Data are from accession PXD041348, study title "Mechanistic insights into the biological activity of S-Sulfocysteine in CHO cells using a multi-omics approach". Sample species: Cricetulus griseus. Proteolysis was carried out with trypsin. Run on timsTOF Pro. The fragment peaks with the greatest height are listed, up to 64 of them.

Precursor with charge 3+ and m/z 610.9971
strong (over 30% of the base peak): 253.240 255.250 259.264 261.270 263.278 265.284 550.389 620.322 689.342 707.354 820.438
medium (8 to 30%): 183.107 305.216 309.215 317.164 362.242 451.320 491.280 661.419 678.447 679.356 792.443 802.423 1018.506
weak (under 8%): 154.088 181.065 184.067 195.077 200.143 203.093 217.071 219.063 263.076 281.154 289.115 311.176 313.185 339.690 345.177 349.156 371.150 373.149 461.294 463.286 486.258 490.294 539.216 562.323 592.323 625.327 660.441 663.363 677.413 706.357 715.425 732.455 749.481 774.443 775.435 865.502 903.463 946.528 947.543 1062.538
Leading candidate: [TMTpro]-GEESLM[Oxidation]DAQVK[TMTpro], secure
PTMs: a TMTpro tag on the N-terminus, oxidation on M6 and a TMTpro tag on K11
Calculated mass: 1829.9690 Da
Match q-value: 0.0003
Precursor neutral mass: 1829.969 Da
Fragment annotation:
707.354	b4
820.438	b5
620.322	b3
689.342	b4-H2O
550.389	y2
451.320	y1
679.356	a4
491.280	b2
792.443	a5
305.216	whole tag
661.419	y3-NH3
678.447	y3
802.423	b5-H2O
1018.506	b7-CH4SO
463.286	a2
592.323	a3
749.481	y4
732.455	y4-NH3
660.441	y3-H2O
947.543	y6-CH4SO